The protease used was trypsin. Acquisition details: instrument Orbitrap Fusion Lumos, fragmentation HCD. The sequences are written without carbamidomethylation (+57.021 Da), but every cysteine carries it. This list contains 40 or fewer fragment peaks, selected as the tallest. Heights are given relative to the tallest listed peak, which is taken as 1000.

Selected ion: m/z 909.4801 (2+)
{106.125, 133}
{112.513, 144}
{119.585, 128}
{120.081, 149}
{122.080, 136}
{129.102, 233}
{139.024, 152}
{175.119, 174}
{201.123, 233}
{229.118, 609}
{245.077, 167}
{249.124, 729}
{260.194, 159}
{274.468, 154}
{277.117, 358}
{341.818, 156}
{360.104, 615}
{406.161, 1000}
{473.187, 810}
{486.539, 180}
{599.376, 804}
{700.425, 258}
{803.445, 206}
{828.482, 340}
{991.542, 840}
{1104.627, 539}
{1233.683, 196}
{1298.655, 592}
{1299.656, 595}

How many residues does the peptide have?
It contains 15 residues.

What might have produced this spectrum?
LDEDLQLYQTPLELK [0.99]

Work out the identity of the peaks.
260.194: y2, 599.376: y5, 700.425: y6, 828.482: y7, 991.542: y8, 1104.627: y9, 229.118: b2, 473.187: b4, 129.102: y1-18, 201.123: a2, 245.077: internal DE, 360.104: internal DED

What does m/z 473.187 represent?
The signal at m/z 473.187 corresponds to b4, namely the first 4 residues (LDED), charge 1+.

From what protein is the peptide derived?
Nuclear pore complex protein Nup98-Nup96 (Nup98, Q6PFD9), residues 1207 to 1221.

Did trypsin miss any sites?
None were missed.